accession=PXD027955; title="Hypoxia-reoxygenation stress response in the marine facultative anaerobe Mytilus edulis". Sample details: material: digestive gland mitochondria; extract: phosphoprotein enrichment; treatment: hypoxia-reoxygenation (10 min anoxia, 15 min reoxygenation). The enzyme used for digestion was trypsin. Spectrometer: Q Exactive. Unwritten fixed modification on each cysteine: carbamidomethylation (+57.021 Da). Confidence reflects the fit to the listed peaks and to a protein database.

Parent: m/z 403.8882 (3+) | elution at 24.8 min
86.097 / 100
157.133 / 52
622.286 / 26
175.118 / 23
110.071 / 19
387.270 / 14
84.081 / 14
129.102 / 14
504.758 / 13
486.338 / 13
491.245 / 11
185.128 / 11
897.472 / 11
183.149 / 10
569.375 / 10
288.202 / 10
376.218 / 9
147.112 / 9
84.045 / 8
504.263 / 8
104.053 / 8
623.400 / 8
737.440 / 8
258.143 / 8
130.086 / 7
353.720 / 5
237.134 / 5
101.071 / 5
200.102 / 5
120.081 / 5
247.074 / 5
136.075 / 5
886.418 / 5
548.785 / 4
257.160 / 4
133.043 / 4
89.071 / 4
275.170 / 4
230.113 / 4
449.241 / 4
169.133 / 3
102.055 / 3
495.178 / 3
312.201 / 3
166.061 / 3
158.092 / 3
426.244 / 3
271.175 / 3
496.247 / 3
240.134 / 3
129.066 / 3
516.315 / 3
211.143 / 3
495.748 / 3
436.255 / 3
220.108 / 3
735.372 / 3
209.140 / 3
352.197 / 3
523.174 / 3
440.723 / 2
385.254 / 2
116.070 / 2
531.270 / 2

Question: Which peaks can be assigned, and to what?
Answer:
m/z 175.118: y1 +R
m/z 288.202: y2 +I
m/z 387.270: y3 +V
m/z 486.338: y4 +V
m/z 623.400: y5 +H
m/z 312.201: y5²⁺
m/z 737.440: y6 +N
m/z 897.472: y7 +C
m/z 449.241: y7²⁺
m/z 548.785: y9²⁺ +AQ
m/z 185.128: b2 +LA
m/z 158.092: y1-NH3
m/z 271.175: y2-NH3
m/z 440.723: y7-NH3²⁺
m/z 504.758: y8-NH3²⁺
m/z 157.133: a2
m/z 200.102: internal AQ
m/z 209.140: internal HV-CO
m/z 237.134: internal HV
m/z 84.045: Q-NH3 immonium
m/z 86.097: L/I immonium
m/z 101.071: Q immonium
m/z 110.071: H immonium
m/z 133.043: C(cam) immonium

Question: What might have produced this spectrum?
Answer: LAQCNHVVIR, probability 99%

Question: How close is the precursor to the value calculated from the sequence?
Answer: theoretical_mz=403.8889; error=-1.7 ppm.

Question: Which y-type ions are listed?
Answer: y1, y2, y3, y4, y5, y6, y7 and y9.